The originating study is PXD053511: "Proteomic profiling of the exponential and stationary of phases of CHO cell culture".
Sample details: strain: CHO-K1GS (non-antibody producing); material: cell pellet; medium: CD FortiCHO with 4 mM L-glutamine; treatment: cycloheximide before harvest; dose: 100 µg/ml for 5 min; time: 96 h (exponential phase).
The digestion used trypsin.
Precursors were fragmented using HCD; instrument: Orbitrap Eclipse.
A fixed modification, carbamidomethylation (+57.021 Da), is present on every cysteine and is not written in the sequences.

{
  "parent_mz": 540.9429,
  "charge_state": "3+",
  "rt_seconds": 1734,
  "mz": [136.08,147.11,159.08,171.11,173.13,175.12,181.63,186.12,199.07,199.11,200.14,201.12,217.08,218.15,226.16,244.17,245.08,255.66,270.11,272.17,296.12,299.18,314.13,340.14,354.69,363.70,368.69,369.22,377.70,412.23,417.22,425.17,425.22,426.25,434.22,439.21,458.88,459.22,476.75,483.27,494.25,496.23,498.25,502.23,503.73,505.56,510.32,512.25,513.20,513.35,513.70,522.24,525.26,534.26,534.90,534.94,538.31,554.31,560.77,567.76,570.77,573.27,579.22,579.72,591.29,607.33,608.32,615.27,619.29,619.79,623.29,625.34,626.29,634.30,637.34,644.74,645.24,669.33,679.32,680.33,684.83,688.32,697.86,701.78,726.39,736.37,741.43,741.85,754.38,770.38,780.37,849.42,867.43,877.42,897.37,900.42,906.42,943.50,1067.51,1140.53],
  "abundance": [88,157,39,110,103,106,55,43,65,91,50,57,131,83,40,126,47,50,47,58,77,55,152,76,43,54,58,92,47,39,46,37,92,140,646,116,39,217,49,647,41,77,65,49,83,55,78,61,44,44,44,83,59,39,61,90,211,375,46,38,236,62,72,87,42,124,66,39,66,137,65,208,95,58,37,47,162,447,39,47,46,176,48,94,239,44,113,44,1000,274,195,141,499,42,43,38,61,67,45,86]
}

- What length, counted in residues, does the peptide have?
  Residues: 17.

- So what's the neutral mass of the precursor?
  Applying (m/z − 1.00728) × 3 yields 1619.807 Da.

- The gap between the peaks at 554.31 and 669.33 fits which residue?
  It works out to 115.02, which fits aspartate (D) (residue mass 115.03).

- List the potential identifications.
  GRGPGLSEPTDAGGPPR
Estimated probability: 99%
Competing matches: none

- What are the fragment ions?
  {"754.38": "b8", "483.27": "y5", "434.22": "y9(2+)", "867.43": "y9", "669.33": "y7", "554.31": "y6", "770.38": "y8", "726.39": "a8", "538.31": "b6", "625.34": "b7", "314.13": "internal SEP", "849.42": "y9-H2O", "426.25": "y4", "217.08": "internal SE", "607.33": "b7-H2O", "171.11": "internal GL", "175.12": "y1", "173.13": "internal LS-CO", "369.22": "y3", "425.22": "y9-H2O(2+)", "199.11": "internal PT", "534.94": "precursor-H2O(3+)", "510.32": "a6", "296.12": "internal SEP-H2O", "608.32": "b7-NH3", "199.07": "internal SE-H2O", "525.26": "b11-H2O(2+)", "368.69": "b8-H2O(2+)", "272.17": "y2", "201.12": "internal LS", "476.75": "b10(2+)", "377.70": "b8(2+)", "560.77": "b12-H2O(2+)", "417.22": "b9-H2O(2+)", "1067.51": "b11", "736.37": "b8-H2O", "534.26": "b11(2+)"}

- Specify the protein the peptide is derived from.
  Scavenger receptor class F, member 2 (Scarf2, A0A8C2MXV0), residues 721 to 737.

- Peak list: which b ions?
  b6, b7, b8, b10 and b11.